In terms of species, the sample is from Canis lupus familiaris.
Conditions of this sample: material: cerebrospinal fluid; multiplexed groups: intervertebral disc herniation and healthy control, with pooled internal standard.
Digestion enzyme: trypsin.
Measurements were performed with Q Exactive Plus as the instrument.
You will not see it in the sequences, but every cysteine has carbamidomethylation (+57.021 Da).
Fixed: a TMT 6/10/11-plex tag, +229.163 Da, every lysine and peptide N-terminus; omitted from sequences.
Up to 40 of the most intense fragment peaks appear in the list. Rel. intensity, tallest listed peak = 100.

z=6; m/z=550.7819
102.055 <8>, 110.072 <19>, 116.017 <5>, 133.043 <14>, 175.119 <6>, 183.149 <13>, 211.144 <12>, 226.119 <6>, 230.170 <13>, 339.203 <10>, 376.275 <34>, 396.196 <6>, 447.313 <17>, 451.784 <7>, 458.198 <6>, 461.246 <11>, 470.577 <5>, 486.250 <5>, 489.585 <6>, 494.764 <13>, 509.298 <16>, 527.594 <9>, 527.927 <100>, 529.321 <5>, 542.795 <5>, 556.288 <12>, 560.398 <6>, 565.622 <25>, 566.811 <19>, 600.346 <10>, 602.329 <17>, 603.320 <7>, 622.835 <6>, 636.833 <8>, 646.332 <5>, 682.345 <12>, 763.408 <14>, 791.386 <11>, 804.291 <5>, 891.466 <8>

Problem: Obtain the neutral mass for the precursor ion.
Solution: The m/z less the proton mass (1.00728), all multiplied by 6, is 3298.648 Da.

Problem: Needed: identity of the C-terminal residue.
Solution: That is lysine (K).

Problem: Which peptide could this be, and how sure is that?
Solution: VHKECCHGDLLECADDRADLAK, firm

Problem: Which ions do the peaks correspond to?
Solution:
- 527.927: b9 3+
- 376.275: y1
- 565.622: b10 3+
- 566.811: y8 2+
- 110.072: imm H
- 447.313: y2
- 602.329: y9 2+
- 509.298: y7 2+
- 133.043: imm C(cam)
- 230.170: tag ion
- 682.345: y10 2+
- 791.386: b9 2+
- 636.833: b6 2+
- 102.055: imm E
- 603.320: b11 3+
- 451.784: y6 2+
- 458.198: int(ADDR)
- 489.585: b8 3+
- 560.398: y3
- 646.332: b12 3+
- 470.577: b7 3+

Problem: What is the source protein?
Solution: Albumin (ALB, P49822), residues 265 to 286 (shared; other genes: 1).